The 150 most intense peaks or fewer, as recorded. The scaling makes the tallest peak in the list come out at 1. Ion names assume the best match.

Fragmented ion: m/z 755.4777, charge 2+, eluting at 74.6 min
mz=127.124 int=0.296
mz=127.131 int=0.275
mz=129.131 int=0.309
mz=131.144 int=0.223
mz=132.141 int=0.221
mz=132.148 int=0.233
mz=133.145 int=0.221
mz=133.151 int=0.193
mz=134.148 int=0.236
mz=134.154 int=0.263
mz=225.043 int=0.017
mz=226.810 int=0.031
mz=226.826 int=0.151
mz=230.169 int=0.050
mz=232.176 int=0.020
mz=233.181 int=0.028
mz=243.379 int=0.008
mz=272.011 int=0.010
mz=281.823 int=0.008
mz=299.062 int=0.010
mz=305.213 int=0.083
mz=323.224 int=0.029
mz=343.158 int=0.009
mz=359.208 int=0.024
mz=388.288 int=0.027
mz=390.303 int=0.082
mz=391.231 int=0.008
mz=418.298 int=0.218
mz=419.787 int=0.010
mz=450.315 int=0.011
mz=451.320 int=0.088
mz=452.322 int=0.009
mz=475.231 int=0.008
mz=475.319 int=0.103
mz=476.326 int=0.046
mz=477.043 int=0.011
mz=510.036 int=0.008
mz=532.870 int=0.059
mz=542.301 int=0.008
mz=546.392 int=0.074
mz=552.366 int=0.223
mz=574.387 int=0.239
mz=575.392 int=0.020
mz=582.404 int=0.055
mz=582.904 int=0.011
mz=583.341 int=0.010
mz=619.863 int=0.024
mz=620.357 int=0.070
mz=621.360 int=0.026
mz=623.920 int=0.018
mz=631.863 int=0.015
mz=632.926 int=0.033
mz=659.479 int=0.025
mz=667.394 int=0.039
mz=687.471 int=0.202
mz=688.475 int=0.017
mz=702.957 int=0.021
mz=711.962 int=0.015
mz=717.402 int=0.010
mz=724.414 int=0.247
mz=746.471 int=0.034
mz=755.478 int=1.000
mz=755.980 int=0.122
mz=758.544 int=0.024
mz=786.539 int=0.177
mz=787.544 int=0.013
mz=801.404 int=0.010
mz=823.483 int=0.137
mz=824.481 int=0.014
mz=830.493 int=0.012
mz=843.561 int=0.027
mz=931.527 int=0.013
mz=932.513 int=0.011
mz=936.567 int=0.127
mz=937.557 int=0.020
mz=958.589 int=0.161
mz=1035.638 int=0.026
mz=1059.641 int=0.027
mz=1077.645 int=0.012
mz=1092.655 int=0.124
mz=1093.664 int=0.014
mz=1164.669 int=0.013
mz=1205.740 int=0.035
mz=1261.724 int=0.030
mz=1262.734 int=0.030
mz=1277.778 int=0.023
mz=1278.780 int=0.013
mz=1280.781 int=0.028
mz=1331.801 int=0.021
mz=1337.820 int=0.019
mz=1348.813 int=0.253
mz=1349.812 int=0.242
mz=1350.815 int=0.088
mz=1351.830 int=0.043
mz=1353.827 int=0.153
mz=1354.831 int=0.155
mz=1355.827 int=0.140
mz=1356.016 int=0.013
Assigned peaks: [(451.320, "y1 +K(tmtpro)"), (552.366, "y2 +T"), (667.394, "y3 +D"), (724.414, "y4 +G"), (823.483, "y5 +V"), (936.567, "y6 +L"), (1035.638, "y7 +V"), (1092.655, "y8 +G"), (418.298, "b1 +(tmtpro)-L"), (475.319, "b2 +G"), (574.387, "b3 +V"), (687.471, "b4 +L"), (786.539, "b5 +V"), (843.561, "b6 +G"), (958.589, "b7 +D"), (1059.641, "b8 +T"), (390.303, "a1"), (546.392, "a3"), (659.479, "a4"), (758.544, "a5"), (746.471, "precursor-H2O++"), (755.478, "precursor++"), (305.213, "intact tag"), (127.124, "tag reporter"), (127.131, "tag reporter"), (129.131, "tag reporter"), (131.144, "tag reporter"), (132.141, "tag reporter"), (132.148, "tag reporter"), (133.145, "tag reporter"), (133.151, "tag reporter"), (134.148, "tag reporter"), (134.154, "tag reporter"), (452.322, "y1 iso1"), (476.326, "b2 iso1"), (575.392, "b3 iso1"), (688.475, "b4 iso1"), (755.980, "precursor++ iso1"), (787.544, "b5 iso1"), (824.481, "y5 iso1"), (1093.664, "y8 iso1")]
Putative IDs:
- (tmtpro)-LGVLVGDTK(tmtpro) - secure
Modified residues: a TMTpro tag on the N-terminus and a TMTpro tag on K9
Elemental formula: C56[13C]14H122N12[15N]4O19
Monoisotopic mass: 1508.9423 Da
Backbone bonds with an ion: 8 of 8
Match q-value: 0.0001
Taxon: Bdellovibrio bacteriovorus
Stretches of unproven order: none

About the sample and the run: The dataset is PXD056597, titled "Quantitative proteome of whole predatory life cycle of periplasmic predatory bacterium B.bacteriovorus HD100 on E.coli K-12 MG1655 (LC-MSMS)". Sample organism: Bdellovibrio bacteriovorus HD100. Sample conditions: strain: HD100 and K-12 MG1655; material: cell pellet; genotype: wild type; medium: Ca/HEPES buffer. The peptides come from proteins digested with trypsin. Data acquired on Orbitrap Fusion Lumos.